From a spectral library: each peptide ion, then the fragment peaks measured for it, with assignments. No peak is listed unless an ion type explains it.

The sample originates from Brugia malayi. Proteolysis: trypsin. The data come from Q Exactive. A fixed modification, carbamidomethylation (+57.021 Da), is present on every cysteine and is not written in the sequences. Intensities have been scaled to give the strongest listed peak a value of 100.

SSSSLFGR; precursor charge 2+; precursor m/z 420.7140
147.076 = 100 (a2)
666.357 = 85 (y6)
120.081 = 71 (imm F)
379.208 = 68 (y3)
175.119 = 67 (y1)
157.061 = 49 (b2-H2O)
175.072 = 48 (b2)
579.325 = 48 (y5)
492.292 = 35 (y4)
158.092 = 22 (y1-NH3)
244.092 = 21 (b3-H2O)
362.182 = 20 (y3-NH3)
173.128 = 16 (int(SL-CO))
215.114 = 16 (y2-NH3)
201.123 = 16 (int(SL))
753.386 = 14 (y7)
112.087 = 14 (imm R-NH3)
232.140 = 13 (y2)
324.676 = 11 (y6-H2O²⁺)
Confidence in the match: 99%

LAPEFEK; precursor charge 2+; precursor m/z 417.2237
325.163 = 100 (y5²⁺)
157.133 = 90 (a2)
649.318 = 87 (y5)
227.102 = 61 (int(PE))
199.108 = 36 (int(PE-CO))
185.128 = 36 (b2)
423.223 = 36 (y3)
147.113 = 33 (y1)
129.102 = 31 (y1-H2O)
258.145 = 20 (y2-H2O)
374.171 = 19 (int(PEF))
552.268 = 19 (y4)
249.123 = 17 (int(EF-CO))
130.086 = 16 (y1-NH3)
120.081 = 16 (imm F)
102.055 = 15 (imm E)
277.118 = 13 (int(EF))
276.156 = 13 (y2)
720.356 = 11 (y6)
534.255 = 10 (y4-H2O)
503.211 = 6 (int(PEFE))
169.097 = 4 (int(AP))
Confidence in the match: 99%

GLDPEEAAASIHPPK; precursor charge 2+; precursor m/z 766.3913
341.217 = 100 (y3)
623.823 = 75 (y12²⁺)
244.165 = 46 (y2)
143.117 = 42 (a2)
110.071 = 33 (imm H)
227.102 = 30 (int(PE))
199.107 = 28 (int(PE-CO))
171.112 = 24 (b2)
356.144 = 23 (int(PEE))
681.337 = 20 (y13²⁺)
820.463 = 20 (y8)
891.503 = 17 (y9)
129.102 = 16 (y1-H2O)
749.428 = 14 (y7)
147.112 = 12 (y1)
1246.636 = 11 (y12)
1191.563 = 11 (b12)
1020.548 = 11 (y10)
185.092 = 10 (int(DP-CO))
235.118 = 10 (int(HP))
286.138 = 8 (b3)
427.181 = 8 (int(PEEA))
213.086 = 8 (int(DP))
678.389 = 7 (y6)
1149.581 = 7 (y11)
478.275 = 7 (y4)
342.128 = 7 (int(DPE))
226.154 = 7 (y2-H2O)
102.055 = 6 (imm E)
130.086 = 6 (y1-NH3)
Confidence in the match: 99%

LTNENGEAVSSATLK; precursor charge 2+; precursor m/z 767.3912
606.343 = 100 (y6)
962.509 = 95 (y10)
1076.552 = 93 (y11)
147.113 = 84 (y1)
776.449 = 83 (y8)
758.879 = 76 (precursor-NH3²⁺)
187.144 = 72 (a2)
129.102 = 68 (y1-H2O)
1319.636 = 66 (y13)
226.082 = 62 (int(NE-H2O))
216.097 = 59 (int(TN))
197.128 = 57 (b2-H2O)
519.312 = 56 (y5)
660.322 = 56 (y13²⁺)
361.244 = 56 (y3)
102.055 = 52 (imm E)
432.280 = 44 (y4)
758.382 = 44 (precursor-H2O²⁺)
705.410 = 40 (y7)
130.086 = 40 (y1-NH3)
244.092 = 39 (int(NE))
345.140 = 37 (int(TNE))
911.402 = 31 (b9-NH3)
215.139 = 31 (b2)
258.108 = 29 (int(GEA))
905.491 = 28 (y9)
327.129 = 26 (int(TNE-H2O))
Confidence in the match: 99%